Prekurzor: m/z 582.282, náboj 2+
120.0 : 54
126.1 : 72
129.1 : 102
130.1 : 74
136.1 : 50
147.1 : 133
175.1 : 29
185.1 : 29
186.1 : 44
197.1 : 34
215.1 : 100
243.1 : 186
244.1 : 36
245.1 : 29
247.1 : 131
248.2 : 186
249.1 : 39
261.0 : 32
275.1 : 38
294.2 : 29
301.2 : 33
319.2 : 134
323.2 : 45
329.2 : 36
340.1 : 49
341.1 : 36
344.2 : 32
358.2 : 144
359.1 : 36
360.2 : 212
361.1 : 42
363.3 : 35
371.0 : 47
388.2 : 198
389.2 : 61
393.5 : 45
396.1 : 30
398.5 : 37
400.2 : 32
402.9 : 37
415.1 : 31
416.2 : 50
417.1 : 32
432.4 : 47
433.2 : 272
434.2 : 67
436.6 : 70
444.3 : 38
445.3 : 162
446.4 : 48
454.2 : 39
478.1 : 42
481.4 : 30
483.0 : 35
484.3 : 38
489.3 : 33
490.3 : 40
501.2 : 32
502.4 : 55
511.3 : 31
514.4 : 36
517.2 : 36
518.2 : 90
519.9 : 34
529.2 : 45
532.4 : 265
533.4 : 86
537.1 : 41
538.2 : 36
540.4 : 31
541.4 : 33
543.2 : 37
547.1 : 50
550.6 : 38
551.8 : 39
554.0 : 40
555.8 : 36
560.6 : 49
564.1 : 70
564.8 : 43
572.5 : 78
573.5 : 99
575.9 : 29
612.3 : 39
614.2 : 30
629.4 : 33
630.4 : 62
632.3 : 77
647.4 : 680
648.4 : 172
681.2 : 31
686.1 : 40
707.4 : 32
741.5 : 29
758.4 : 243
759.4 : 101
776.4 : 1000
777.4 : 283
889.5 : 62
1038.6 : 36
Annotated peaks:
147.1	y1
248.2	y2
319.2	y3
433.2	y4
532.4	y5
647.4	y6
776.4	y7
889.5	y8
445.3	y8²⁺
275.1	b2
388.2	b3
517.2	b4
632.3	b5
129.1	y1-H2O
301.2	y3-H2O
416.2	y4-NH3
514.4	y5-H2O
629.4	y6-H2O
758.4	y7-H2O
614.2	b5-H2O
247.1	a2
360.2	a3
489.3	a4
573.5	parent-H2O²⁺
136.1	imm. Y
389.2	b3 iso1
434.2	y4 iso1
533.4	y5 iso1
648.4	y6 iso1
777.4	y7 iso1
Peptide: (pyro)-QYIEDVNATK, 0.99
Molecular formula: C51H78N12O19
Theoretical neutral mass: 1162.5506 Da
Cleavages seen: 8 of 9
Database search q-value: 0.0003
Protein's organism: Ruminiclostridium cellulolyticum
Measured neutral mass: 1162.549 Da
Stretches of unproven order: Q1-Y2

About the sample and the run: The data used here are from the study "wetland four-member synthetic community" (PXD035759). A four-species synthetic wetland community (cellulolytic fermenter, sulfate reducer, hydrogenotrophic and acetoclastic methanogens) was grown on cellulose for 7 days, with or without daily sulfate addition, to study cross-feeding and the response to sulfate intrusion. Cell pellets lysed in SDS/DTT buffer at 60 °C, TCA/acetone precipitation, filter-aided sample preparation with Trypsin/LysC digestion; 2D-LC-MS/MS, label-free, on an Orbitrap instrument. Conditions of this sample: organism: Ruminiclostridium cellulolyticum + Desulfovibrio vulgaris + Methanospirillum hungatei + Methanosaeta concilii; strain: H10 + Hildenborough + JF-1 + GP6; material: cells (quad-culture cell pellet); medium: modified VM medium with 10 g/L cellulose. Digestion protease: trypsin. The peptide ions were fragmented by HCD; the mass spectrometer was LTQ Orbitrap Elite. Fragments were measured at unit resolution, so match them within 0.5 m/z.